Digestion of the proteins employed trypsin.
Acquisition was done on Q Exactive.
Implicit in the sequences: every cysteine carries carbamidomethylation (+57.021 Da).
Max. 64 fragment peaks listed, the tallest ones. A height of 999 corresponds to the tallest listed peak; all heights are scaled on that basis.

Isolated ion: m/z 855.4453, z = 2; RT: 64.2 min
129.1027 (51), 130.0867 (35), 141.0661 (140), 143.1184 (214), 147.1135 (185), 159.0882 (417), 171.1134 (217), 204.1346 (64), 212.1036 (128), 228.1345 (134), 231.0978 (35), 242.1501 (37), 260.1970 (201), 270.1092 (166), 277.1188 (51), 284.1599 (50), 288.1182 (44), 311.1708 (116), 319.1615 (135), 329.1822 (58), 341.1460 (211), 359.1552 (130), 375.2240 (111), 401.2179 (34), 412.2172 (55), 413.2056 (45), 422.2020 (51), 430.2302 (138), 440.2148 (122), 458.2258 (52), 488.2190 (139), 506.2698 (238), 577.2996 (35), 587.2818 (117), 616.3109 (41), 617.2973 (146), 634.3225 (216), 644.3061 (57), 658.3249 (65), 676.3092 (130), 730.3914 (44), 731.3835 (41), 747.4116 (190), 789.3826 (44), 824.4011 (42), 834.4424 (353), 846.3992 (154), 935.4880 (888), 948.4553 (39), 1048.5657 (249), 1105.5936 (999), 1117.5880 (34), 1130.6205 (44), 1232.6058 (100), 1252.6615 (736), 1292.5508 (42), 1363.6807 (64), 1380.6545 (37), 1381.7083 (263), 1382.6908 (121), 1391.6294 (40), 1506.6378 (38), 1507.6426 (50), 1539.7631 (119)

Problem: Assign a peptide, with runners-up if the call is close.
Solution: VAGTEFGITSLQMDIK
Match probability: 99%

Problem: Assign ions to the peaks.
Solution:
m/z 147.1135: y1
m/z 260.1970: y2
m/z 375.2240: y3
m/z 506.2698: y4
m/z 634.3225: y5
m/z 747.4116: y6
m/z 834.4424: y7
m/z 935.4880: y8
m/z 1048.5657: y9
m/z 1105.5936: y10
m/z 1252.6615: y11
m/z 1381.7083: y12
m/z 1539.7631: y14
m/z 171.1134: b2
m/z 228.1345: b3
m/z 329.1822: b4
m/z 458.2258: b5
m/z 129.1027: y1-H2O
m/z 130.0867: y1-NH3
m/z 616.3109: y5-H2O
m/z 617.2973: y5-NH3
m/z 1363.6807: y12-H2O
m/z 311.1708: b4-H2O
m/z 440.2148: b5-H2O
m/z 587.2818: b6-H2O
m/z 644.3061: b7-H2O
m/z 143.1184: a2
m/z 430.2302: a5
m/z 231.0978: int(TE)
m/z 242.1501: int(LQ)
m/z 270.1092: int(GTE-H2O)
m/z 277.1188: int(EF)
m/z 288.1182: int(GTE)
m/z 359.1552: int(AGTE)
m/z 488.2190: int(LQMD)

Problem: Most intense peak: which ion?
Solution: The ion observed at m/z 1105.5936 is y10. It represents the last 10 residues (GITSLQMDIK), charge 1+.

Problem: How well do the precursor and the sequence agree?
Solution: The error is +3.2 ppm, given a calculated m/z of 855.4426.

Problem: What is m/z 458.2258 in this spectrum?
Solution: The peak at m/z 458.2258 is assigned to b5, which represents the first 5 residues (VAGTE), charge 1+.